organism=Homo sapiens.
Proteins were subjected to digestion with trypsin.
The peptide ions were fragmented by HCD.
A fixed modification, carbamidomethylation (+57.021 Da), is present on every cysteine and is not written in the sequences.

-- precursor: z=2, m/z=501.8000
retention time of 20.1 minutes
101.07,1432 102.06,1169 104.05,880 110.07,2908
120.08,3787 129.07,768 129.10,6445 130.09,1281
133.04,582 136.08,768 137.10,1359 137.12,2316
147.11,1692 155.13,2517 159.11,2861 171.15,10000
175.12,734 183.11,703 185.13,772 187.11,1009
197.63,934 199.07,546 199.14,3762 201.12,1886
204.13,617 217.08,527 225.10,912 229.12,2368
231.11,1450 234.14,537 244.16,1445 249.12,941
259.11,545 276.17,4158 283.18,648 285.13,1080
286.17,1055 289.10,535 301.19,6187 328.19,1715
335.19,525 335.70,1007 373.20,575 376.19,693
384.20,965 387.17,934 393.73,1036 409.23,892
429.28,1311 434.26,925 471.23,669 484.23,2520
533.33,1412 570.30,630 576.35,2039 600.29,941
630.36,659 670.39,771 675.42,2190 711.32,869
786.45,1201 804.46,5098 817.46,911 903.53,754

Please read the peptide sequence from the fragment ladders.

At charge 2+, a precursor m/z of 501.8000 gives a neutral mass of 1001.585 Da.

The y ions, taken from the C-terminus, build up from water plus a proton (19.018):
y1 147.11: +128.09 = K
y2 204.13: +57.02 = G
y3 301.19: +97.06 = P
y4 429.28: +128.09 = K
y5 576.35: +147.07 = F
y6 675.42: +99.07 = V
y7 804.46: +129.04 = E
y8 903.53: +99.07 = V
Gap from the last y ion to MH+: 99.06 = V

b-ion ladder, read starting at the N-terminus, from a single proton (1.007):
b2 199.14: +198.13 = maybe V + V
b3 328.19: +129.05 = E

The matching sequence is VVEVFKPGK, which has a calculated mass of 1001.591 Da.

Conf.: 99%
Assignments: 147.11 = y1; 204.13 = y2; 301.19 = y3; 429.28 = y4; 576.35 = y5; 675.42 = y6; 804.46 = y7; 903.53 = y8; 199.14 = b2; 328.19 = b3; 129.10 = y1-H2O; 130.09 = y1-NH3; 187.11 = y2-NH3; 283.18 = y3-H2O; 786.45 = y7-H2O; 393.73 = y7-H2O(2+); 171.15 = a2; 201.12 = internal VE-CO; 229.12 = internal VE; 276.17 = internal FK; 376.19 = internal EVF; 102.06 = imm(E); 120.08 = imm(F)
Likely co-fragmented peptide: SVFHVVTSK [z=2] - 234.14 = y2; 335.19 = y3; 434.26 = y4; 471.23 = b4; 533.33 = y5; 570.30 = b5; 670.39 = y6; 817.46 = y7